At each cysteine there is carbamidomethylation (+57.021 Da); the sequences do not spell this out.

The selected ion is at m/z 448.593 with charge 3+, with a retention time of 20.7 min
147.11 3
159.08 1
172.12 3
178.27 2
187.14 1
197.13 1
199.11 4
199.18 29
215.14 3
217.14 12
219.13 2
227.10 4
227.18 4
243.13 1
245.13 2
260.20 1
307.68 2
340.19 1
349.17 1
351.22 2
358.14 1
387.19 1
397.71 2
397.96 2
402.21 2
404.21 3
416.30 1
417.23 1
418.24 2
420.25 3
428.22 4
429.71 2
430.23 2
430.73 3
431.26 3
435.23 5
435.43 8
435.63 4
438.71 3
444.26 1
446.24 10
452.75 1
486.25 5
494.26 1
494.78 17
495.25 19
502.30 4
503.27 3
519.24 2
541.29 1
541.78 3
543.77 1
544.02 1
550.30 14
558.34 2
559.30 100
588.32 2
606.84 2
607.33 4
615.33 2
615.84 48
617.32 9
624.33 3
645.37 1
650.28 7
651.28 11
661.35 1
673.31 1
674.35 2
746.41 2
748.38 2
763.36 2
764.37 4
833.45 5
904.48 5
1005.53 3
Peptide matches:
* LIETGERERLK (high, 99%)
Theoretical neutral mass: 1342.7569 Da
Intensity explained: 53%
Backbone bonds with an ion: 8 of 10
Species: Homo sapiens
Peak annotations:
147.11  y1
159.08  internal-TG
199.18  a2
215.14  internal-IE-CO
227.18  b2
243.13  internal-IE
260.20  y2
351.22  y5^2+
416.30  y3
444.26  y7^2+
494.78  y8^2+
550.30  y9-H2O^2+
559.30  y9^2+
606.84  y10-H2O^2+
607.33  y10-NH3^2+
615.84  y10^2+

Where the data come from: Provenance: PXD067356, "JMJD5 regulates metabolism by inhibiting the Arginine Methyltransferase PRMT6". Species in the dataset: Homo sapiens and Mus musculus. Recorded for this sample: genotype: JMJD5 wild type. The protease here was trypsin. MS instrument: Orbitrap Fusion Lumos | fragmentation: HCD.